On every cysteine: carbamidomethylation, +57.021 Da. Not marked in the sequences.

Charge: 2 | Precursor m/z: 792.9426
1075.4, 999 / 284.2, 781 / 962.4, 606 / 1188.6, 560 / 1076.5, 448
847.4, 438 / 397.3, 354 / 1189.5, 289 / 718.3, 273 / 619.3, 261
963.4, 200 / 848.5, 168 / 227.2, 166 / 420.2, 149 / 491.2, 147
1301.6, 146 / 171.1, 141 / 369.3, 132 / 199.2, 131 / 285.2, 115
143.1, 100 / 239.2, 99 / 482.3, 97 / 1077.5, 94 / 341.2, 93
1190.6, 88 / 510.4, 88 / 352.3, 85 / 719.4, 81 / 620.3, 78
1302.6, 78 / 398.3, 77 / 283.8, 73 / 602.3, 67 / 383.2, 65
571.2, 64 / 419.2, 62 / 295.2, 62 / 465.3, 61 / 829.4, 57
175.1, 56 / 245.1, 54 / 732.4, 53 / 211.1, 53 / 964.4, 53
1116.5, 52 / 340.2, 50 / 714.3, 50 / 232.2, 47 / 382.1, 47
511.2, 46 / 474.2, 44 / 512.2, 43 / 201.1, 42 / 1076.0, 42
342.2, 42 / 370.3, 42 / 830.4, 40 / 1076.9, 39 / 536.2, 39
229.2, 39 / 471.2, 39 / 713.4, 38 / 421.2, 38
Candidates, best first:
* GILLILDEVQAGMGR | very high
Modified residues: none; Formula: C69H121N19O21S; Intensity explained: 72%; Bonds covered: 12 of 14; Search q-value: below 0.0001; Measured neutral mass: 1583.871 Da
Matched peaks: 1075.4 (y10), 284.2 (b3), 962.4 (y9), 1188.6 (y11), 847.4 (y8), 397.3 (b4), 1189.5 (y11+i), 718.3 (y7), 619.3 (y6), 963.4 (y9+i), 848.5 (y8+i), 420.2 (y4), 491.2 (y5), 1301.6 (y12), 171.1 (b2), 369.3 (a4), 143.1 (a2), 482.3 (a5), 510.4 (b5), 719.4 (y7+i), 620.3 (y6+i), 1302.6 (y12+i), 398.3 (b4+i), 602.3 (y6-NH3), 829.4 (y8-H2O), 175.1 (y1), 232.2 (y2), 474.2 (y5-NH3), 421.2 (y4+i)

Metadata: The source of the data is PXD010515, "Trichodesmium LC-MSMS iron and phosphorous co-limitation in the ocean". The sample originates from Trichodesmium erythraeum IMS101. Sample conditions: strain: IMS101. Digest: trypsin. The data come from Orbitrap Fusion. The fragment scans are low resolution (about ±0.5 m/z).